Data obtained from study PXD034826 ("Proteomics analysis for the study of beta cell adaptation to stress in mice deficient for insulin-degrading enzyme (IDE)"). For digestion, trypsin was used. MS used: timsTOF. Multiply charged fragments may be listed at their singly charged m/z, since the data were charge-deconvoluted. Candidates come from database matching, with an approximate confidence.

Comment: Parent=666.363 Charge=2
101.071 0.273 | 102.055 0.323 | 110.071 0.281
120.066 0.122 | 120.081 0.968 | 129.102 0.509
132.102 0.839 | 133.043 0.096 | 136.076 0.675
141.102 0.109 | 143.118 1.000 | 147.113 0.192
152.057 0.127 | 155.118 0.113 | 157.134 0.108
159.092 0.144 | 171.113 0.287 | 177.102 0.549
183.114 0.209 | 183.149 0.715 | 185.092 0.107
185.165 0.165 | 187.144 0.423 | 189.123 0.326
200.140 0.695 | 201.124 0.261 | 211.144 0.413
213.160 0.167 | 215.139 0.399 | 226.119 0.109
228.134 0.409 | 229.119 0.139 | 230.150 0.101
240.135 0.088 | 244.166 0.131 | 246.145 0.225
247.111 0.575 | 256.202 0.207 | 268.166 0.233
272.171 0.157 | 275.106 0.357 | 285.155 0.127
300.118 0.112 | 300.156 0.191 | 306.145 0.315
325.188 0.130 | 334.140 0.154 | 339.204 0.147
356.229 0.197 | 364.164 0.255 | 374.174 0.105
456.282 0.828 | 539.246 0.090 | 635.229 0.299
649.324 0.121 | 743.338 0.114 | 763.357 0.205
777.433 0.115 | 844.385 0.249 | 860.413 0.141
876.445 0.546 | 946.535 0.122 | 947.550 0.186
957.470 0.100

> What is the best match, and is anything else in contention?
  NLDKEYLPIGGL	99%

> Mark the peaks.
mz,ion
102.055,immonium E
132.102,y1
136.076,immonium Y
171.113,y2-H2O
189.123,y2
200.140,a2
228.134,b2
246.145,y3
268.166,internal-PIG
325.188,internal-PIGG
456.282,y5
763.357,b6
876.445,b7

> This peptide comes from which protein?
Aspartate aminotransferase, mitochondrial (Got2, P05202), residues 91 to 102.

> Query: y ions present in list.
y1, y2, y3 and y5.

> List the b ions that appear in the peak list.
b2, b6 and b7.